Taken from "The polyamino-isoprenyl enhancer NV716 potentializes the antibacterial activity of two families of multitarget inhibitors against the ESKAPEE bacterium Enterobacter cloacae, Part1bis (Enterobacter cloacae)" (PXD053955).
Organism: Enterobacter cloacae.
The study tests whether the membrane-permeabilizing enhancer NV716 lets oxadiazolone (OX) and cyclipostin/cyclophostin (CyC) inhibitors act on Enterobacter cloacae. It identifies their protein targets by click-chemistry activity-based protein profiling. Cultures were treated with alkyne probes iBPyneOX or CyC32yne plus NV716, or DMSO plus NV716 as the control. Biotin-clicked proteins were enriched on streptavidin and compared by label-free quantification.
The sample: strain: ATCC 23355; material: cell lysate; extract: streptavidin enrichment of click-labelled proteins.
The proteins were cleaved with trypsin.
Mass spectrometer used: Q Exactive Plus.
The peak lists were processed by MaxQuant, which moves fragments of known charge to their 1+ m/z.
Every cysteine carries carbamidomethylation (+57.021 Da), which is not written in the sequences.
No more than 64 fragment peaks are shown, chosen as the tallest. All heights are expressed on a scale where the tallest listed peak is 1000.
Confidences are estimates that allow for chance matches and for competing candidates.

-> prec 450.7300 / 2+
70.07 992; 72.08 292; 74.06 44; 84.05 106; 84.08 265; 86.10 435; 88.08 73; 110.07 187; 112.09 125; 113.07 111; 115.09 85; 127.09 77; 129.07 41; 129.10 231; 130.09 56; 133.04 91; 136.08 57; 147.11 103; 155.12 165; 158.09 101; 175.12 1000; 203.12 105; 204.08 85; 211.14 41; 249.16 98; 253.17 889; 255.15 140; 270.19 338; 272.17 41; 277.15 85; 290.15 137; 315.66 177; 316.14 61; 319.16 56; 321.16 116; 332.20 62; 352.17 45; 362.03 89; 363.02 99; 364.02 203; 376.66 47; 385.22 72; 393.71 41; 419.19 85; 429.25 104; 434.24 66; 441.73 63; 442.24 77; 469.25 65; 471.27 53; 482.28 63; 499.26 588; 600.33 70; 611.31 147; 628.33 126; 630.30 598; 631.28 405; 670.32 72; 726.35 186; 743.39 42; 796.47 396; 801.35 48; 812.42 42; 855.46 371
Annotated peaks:
- 175.12: y1+
- 290.15: y2+
- 419.19: y3+
- 631.28: y5+
- 316.14: y5++
- 270.19: b2+
- 385.22: b3+
- 482.28: b4+
- 611.31: b5+
- 726.35: b6+
- 158.09: y1-NH3+
- 253.17: b2-NH3+
- 70.07: P immonium
- 84.05: E-H2O immonium
- 86.10: L/I immonium
- 112.09: R-NH3 immonium
Putative peptide: RLDPEDR
Estimated probability: 90%
Modifications: none
Calculated mass: 899.4461 Da
Mass error: -0.7 ppm
Explained intensity: 45%
Backbone bonds with an ion: 5 of 6
Protein: RecBCD enzyme subunit RecC (recC, A0A3R8ZD87)
Measured neutral mass: 899.445 Da